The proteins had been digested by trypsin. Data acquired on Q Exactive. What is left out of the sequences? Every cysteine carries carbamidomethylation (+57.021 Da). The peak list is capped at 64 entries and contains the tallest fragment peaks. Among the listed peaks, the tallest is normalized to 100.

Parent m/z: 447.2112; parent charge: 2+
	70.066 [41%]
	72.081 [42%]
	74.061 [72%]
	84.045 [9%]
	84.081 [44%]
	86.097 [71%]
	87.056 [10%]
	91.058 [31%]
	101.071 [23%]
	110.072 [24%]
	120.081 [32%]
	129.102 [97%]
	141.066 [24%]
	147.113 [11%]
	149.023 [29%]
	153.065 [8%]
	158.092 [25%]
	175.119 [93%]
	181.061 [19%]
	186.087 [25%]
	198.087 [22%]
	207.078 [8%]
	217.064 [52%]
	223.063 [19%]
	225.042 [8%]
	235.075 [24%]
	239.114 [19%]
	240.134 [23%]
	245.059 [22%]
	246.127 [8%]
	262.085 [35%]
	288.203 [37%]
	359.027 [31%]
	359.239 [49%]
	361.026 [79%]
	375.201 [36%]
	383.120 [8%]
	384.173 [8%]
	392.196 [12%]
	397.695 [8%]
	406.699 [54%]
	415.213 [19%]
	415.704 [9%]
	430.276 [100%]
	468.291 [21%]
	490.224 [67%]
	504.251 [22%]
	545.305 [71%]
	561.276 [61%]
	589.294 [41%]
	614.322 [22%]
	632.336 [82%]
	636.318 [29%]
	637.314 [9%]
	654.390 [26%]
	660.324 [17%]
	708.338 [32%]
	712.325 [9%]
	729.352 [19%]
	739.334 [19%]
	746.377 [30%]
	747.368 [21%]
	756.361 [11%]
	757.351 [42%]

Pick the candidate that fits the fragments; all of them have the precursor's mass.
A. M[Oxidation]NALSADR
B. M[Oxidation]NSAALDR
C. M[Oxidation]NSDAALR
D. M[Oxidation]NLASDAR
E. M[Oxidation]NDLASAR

Answer: C
Matched ions (b and y): 4 for A, 5 for B, 8 for C, 4 for D and 4 for E.

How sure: 99%
Fragment assignments:
175.119: y1 +R
288.203: y2 +L
359.239: y3 +A
430.276: y4 +A
545.305: y5 +D
632.336: y6 +S
746.377: y7 +N
262.085: b2 +M[Oxidation]N
158.092: y1-NH3
614.322: y6-H2O
729.352: y7-NH3
198.087: b2-CH4SO
245.059: b2-NH3
415.213: p-CH4SO^2
86.097: imm. L/I
87.056: imm. N